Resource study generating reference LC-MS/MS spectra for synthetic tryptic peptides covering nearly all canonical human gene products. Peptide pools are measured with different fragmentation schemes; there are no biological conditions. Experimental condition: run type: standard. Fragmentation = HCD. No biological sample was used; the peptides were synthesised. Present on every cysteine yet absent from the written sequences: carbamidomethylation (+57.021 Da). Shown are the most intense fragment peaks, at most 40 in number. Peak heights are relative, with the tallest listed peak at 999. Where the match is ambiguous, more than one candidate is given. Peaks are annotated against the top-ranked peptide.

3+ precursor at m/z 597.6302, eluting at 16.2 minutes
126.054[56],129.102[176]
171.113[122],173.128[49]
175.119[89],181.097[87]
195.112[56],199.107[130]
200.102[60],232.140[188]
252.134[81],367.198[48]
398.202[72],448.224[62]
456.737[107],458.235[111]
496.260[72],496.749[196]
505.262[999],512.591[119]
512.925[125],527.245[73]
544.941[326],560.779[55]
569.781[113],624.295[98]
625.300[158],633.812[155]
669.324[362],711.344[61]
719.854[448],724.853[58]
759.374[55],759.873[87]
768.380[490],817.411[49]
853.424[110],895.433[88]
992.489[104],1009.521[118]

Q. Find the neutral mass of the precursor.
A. Using (m/z − 1.00728) × 3, the mass is 1789.869 Da.

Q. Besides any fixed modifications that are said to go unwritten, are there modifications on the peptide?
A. None to report.

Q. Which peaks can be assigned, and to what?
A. y10²⁺ = 505.262; y15²⁺ = 768.380; y14²⁺ = 719.854; y13²⁺ = 669.324; y16³⁺ = 544.941; y10-NH3²⁺ = 496.749; y2 = 232.140; y12-NH3²⁺ = 625.300; y12²⁺ = 633.812; internal TP = 199.107; y15³⁺+i = 512.925; internal TP-CO = 171.113; y15³⁺ = 512.591; y10 = 1009.521; y11²⁺ = 569.781; y4 = 458.235; y9²⁺ = 456.737; y10-NH3 = 992.489; internal PPTAQE = 624.295; y1 = 175.119; y9-NH3 = 895.433; y15-NH3²⁺ = 759.873; y3²⁺ = 181.097; internal PPG = 252.134; internal PTAQE = 527.245; internal PTAQ = 398.202; y10-H2O²⁺ = 496.260; y9-NH3²⁺ = 448.224; y14-NH3²⁺ = 711.344; internal AQ = 200.102; internal PP = 195.112; y15-H2O²⁺ = 759.374; y11-H2O²⁺ = 560.779; internal PPTA = 367.198

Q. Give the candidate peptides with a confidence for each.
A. GTPPTAQEPPGGSRPEGR
P(correct): 99%